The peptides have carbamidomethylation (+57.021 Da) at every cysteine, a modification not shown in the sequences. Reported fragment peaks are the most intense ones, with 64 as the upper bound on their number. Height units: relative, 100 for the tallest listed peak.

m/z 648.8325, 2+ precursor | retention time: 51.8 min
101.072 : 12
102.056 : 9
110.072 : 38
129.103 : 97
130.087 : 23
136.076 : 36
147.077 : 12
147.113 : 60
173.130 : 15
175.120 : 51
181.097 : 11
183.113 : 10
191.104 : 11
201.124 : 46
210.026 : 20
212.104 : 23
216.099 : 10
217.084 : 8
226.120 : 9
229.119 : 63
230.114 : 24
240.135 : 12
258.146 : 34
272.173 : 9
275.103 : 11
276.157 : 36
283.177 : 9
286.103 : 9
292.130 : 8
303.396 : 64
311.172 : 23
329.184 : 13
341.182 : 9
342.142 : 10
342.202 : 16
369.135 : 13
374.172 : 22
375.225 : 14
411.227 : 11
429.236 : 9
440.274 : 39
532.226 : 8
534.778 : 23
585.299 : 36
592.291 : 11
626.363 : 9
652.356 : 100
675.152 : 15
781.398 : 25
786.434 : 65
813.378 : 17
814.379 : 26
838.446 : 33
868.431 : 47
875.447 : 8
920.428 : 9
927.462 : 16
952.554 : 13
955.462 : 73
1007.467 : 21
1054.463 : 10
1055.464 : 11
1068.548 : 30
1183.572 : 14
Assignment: IDLSSEPDKHR
Reliability: 99%
Modifications: none
Chemical formula: C54H89N17O20
Calculated monoisotopic mass: 1295.6470 Da
Error: +2.7 ppm
Bonds covered: 8 of 10
Protein's organism: Drosophila melanogaster
Fragment matches: 102.056 is E immonium, 110.072 is H immonium, 175.120 is y1, 201.124 is a2, 229.119 is b2, 341.182 is internal-PDK, 342.202 is b3, 411.227 is b4-H2O, 429.236 is b4, 440.274 is y3, 534.778 is y9++, 592.291 is y10++, 652.356 is y5, 781.398 is y6, 868.431 is y7, 955.462 is y8, 1068.548 is y9, 1183.572 is y10

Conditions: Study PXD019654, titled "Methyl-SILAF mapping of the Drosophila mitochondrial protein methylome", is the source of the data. Taxonomy: Drosophila melanogaster. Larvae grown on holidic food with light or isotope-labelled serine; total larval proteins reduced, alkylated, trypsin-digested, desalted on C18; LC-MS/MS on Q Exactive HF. Digestion protease: trypsin. MS2 fragmentation method: HCD.